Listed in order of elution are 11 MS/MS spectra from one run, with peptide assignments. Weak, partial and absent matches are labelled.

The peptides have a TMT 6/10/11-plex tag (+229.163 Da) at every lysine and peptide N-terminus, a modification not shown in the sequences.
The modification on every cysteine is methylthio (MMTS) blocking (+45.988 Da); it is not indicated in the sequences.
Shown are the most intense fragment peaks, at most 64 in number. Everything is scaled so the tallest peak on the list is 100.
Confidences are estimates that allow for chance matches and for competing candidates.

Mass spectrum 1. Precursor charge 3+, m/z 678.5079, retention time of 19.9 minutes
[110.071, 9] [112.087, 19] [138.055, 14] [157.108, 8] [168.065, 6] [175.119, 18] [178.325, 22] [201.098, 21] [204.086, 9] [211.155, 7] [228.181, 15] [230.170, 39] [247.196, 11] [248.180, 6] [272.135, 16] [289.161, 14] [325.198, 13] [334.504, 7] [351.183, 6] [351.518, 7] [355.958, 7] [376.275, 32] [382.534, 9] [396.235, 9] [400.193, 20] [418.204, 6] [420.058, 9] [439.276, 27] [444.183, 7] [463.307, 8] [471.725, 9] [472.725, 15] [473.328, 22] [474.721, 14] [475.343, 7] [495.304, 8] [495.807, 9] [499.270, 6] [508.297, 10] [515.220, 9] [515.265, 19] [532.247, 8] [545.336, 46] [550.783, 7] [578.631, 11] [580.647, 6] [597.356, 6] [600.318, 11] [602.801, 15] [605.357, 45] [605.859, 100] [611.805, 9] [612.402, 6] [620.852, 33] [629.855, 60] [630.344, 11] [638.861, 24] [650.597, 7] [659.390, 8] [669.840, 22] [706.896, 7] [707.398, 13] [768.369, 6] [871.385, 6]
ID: no confident match
Neutral mass: 2032.502 Da

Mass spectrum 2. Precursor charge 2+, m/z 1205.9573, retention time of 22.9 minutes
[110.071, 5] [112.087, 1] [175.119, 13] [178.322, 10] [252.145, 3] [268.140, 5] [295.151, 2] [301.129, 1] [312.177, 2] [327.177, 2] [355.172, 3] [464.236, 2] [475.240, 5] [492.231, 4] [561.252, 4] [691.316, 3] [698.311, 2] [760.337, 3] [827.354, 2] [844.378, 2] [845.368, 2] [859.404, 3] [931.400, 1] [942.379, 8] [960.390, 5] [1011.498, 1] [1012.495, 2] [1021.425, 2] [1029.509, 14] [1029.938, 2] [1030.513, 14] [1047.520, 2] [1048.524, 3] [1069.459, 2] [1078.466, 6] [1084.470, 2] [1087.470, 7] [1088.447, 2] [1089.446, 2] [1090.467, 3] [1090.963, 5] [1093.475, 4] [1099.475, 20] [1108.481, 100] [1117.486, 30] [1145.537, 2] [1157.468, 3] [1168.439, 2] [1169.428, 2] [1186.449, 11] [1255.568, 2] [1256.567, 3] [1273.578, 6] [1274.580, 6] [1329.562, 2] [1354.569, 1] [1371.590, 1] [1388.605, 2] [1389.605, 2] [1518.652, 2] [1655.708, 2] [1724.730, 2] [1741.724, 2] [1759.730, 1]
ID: unidentified
Neutral mass: 2409.900 Da

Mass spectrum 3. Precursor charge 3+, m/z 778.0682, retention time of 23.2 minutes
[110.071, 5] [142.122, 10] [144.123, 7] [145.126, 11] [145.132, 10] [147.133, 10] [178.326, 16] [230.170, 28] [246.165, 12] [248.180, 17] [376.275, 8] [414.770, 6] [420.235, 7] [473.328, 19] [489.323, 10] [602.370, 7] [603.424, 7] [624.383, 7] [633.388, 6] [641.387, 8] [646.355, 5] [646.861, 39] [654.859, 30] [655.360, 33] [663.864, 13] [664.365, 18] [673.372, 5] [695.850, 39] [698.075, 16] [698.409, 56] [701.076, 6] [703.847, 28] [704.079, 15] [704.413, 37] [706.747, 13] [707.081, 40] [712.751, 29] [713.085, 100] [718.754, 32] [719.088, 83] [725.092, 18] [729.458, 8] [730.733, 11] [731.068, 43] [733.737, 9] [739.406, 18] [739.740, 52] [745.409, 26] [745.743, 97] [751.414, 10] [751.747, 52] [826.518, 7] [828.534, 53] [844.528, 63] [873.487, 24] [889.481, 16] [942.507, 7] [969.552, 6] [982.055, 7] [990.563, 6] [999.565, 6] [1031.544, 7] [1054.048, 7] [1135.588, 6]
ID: no confident match
Neutral mass: 2331.183 Da

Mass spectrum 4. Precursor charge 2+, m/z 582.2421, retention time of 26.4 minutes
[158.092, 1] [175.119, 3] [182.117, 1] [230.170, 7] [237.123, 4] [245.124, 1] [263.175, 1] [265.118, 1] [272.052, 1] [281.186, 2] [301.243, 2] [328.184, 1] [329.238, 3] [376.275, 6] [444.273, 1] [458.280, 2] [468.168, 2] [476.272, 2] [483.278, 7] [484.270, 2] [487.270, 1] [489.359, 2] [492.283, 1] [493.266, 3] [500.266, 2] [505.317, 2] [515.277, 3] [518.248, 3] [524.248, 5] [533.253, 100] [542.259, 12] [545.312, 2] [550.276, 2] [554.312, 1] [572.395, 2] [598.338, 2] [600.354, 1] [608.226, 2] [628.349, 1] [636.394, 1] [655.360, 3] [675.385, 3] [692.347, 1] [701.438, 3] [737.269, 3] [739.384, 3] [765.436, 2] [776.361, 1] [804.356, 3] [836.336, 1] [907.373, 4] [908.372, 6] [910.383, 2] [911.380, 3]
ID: not identified
Neutral mass: 1162.470 Da

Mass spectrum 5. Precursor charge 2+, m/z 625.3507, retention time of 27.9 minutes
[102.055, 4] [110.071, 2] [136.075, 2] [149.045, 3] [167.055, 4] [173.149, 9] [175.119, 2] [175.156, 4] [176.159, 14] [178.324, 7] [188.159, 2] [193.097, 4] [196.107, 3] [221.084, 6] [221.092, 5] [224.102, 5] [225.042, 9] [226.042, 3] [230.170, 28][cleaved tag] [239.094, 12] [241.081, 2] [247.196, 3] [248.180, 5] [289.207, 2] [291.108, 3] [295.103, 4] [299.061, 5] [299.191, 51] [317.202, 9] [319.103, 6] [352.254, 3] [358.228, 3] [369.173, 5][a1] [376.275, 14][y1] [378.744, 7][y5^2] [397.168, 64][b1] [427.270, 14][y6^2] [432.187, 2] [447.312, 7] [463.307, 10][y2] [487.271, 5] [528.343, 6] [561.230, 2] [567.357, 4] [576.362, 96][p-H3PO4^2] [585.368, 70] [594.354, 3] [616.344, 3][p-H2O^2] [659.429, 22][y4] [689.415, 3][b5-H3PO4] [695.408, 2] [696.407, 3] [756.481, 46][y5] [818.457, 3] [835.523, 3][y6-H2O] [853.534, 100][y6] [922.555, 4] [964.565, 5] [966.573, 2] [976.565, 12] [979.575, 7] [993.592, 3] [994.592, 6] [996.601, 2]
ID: S[Phospho]PPPVSK
Est. probability: 75%
Neutral mass: 1248.687 Da

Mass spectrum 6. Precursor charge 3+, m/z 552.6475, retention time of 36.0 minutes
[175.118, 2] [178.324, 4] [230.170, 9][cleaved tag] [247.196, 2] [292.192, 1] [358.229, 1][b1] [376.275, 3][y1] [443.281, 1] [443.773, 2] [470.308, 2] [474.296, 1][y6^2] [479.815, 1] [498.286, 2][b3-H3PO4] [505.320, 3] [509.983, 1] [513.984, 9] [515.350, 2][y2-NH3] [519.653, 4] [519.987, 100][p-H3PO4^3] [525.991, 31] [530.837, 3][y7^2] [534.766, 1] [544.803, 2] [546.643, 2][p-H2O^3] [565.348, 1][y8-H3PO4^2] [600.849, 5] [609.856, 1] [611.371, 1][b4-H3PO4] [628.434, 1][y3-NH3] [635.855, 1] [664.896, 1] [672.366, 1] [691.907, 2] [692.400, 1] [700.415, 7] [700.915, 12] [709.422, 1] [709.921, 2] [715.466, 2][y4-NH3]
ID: QAS[Phospho]LSQSIRK
Est. probability: 75%
Neutral mass: 1654.921 Da

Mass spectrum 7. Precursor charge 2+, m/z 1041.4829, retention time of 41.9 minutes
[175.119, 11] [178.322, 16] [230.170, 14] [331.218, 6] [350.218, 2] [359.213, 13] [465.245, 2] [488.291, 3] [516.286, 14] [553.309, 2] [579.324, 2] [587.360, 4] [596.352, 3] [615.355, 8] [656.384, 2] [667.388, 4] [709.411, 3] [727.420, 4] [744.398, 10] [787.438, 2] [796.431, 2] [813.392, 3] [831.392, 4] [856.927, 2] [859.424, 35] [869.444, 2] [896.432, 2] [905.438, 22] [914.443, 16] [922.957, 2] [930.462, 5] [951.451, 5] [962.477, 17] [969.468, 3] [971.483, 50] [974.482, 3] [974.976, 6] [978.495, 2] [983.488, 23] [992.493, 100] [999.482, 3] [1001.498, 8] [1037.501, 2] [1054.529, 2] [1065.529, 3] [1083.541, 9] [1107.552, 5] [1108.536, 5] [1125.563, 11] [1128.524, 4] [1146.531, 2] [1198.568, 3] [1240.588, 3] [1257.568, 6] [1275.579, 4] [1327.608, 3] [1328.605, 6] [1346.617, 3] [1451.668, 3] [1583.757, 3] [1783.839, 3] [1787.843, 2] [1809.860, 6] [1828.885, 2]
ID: not identified
Neutral mass: 2080.951 Da

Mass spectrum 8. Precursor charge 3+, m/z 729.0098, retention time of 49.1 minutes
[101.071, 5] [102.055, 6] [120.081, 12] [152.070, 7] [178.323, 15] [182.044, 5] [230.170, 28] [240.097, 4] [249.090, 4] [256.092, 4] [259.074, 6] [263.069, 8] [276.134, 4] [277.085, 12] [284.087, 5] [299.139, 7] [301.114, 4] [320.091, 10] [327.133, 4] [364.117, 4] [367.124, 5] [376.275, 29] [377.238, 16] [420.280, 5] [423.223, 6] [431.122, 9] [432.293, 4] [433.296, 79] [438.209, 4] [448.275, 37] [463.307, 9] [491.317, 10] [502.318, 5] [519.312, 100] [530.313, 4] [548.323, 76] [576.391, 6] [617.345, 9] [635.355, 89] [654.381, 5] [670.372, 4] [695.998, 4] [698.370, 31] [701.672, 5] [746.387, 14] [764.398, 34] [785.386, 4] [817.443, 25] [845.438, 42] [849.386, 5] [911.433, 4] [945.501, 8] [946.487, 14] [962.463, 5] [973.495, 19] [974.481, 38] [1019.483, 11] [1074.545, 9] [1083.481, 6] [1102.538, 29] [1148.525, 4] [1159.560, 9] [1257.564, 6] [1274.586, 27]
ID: none found
Neutral mass: 2184.008 Da

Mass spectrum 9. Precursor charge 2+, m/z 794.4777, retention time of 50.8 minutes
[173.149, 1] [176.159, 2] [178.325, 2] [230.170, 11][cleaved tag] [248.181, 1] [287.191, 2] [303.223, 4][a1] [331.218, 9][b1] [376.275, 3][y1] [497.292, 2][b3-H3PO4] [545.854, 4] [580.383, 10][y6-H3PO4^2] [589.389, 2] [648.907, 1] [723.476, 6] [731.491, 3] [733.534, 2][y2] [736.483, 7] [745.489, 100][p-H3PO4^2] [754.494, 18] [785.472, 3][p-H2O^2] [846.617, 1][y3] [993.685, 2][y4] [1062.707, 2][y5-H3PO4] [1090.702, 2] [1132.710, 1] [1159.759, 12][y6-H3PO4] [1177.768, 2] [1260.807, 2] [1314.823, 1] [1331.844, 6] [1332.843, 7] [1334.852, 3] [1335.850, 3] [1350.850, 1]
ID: TPS[Phospho]FLKK
Est. probability: 90%
Next best: T[Phospho]PSFLKK, 5%
The fragments leave the site open.
Elemental formula: C63[13C]12H126N12[15N]3O19P
Calculated monoisotopic mass: 1586.9406 Da
Precursor mass error: +0.2 ppm
Share of listed intensity explained: 67%
Bonds covered: 5 of 6
Neutral mass: 1586.941 Da

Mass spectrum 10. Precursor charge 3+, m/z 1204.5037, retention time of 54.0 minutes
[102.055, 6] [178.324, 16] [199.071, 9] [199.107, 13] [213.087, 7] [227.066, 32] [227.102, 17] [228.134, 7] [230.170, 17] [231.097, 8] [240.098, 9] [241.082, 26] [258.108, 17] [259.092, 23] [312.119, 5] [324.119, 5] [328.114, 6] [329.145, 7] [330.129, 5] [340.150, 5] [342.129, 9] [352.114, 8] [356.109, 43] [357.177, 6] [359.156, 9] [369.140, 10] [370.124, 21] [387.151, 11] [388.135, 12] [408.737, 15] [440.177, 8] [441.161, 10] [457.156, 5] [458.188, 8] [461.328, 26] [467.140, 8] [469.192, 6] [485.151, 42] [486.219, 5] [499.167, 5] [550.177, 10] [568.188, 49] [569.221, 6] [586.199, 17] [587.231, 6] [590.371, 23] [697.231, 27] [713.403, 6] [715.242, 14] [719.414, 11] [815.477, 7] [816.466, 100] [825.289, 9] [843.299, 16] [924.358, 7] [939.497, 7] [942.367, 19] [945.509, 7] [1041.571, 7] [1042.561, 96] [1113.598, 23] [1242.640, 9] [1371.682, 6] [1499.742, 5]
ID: no reliable match
Neutral mass: 3610.489 Da

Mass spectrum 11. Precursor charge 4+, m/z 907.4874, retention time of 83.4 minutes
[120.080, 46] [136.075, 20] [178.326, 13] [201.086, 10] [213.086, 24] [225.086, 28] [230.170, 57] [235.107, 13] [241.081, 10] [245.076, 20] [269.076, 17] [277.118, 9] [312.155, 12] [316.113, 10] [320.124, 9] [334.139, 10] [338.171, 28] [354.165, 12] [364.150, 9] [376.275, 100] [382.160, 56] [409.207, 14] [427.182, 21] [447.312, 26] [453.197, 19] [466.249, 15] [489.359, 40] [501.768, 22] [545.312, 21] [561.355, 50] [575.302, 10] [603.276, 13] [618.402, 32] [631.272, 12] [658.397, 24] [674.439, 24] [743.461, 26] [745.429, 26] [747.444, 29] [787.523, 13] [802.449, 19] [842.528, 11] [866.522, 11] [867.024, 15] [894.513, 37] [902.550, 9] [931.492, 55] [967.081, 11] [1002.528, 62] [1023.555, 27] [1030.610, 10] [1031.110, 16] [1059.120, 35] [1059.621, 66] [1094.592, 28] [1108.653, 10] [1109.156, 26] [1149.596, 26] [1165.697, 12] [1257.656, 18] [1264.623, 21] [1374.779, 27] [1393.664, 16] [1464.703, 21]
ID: no confident match
Neutral mass: 3625.920 Da

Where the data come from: Taxonomy: Mus musculus. Sample conditions: strain: C57BL/6J; material: quadriceps muscle; extract: TiO2 phosphopeptide enrichment (acetyl-lysine flow-through); sex: female; mixed groups: young, aged, aged + Corylin, pooled reference. Cleavage enzyme: trypsin. The instrument used was Orbitrap Fusion Lumos.